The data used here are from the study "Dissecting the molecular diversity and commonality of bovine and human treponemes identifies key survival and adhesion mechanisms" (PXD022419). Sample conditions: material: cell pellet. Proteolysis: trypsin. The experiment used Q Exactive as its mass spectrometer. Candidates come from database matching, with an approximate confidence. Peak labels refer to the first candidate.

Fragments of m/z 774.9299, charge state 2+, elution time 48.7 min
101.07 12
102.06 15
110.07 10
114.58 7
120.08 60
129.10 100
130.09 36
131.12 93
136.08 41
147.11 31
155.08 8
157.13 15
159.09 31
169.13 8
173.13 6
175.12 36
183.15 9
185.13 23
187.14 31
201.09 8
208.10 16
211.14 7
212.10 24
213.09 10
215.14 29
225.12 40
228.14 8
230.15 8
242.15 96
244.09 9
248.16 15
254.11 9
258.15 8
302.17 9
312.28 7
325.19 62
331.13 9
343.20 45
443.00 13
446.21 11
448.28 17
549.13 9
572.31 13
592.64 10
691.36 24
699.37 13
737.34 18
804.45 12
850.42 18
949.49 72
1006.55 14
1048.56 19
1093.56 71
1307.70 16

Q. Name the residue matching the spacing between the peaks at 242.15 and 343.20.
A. The two peaks differ by 101.05; this matches threonine (T), residue mass 101.05.

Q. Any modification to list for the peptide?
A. No modification to report.

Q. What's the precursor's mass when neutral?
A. In daltons, 1547.845, from (m/z − 1.00728) × 2.

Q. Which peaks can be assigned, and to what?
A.
- 101.07: immonium Q
- 102.06: immonium E
- 129.10: y1-H2O
- 130.09: y1-NH3
- 147.11: y1
- 225.12: b2-NH3
- 230.15: y2-H2O
- 242.15: b2
- 248.16: y2
- 302.17: int(TIS)
- 325.19: b3-H2O
- 331.13: int(NES)
- 343.20: b3
- 448.28: y4
- 691.36: y6
- 804.45: y7
- 1006.55: y9
- 1093.56: y10
- 1307.70: y12

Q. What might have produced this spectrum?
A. LQTISTTLNESLTK
How sure: secure, 99%
Alternatives: -

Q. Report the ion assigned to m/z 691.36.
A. m/z 691.36 is labelled y6, which refers to the last 6 residues (NESLTK), charge 1+.

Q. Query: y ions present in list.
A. y1, y2, y4, y6, y7, y9, y10 and y12.

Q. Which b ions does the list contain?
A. b2 and b3.

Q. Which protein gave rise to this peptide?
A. Uncharacterized protein (FUT82_04485, A0A0B7GW31, Treponema phagedenis), residues 366 to 379.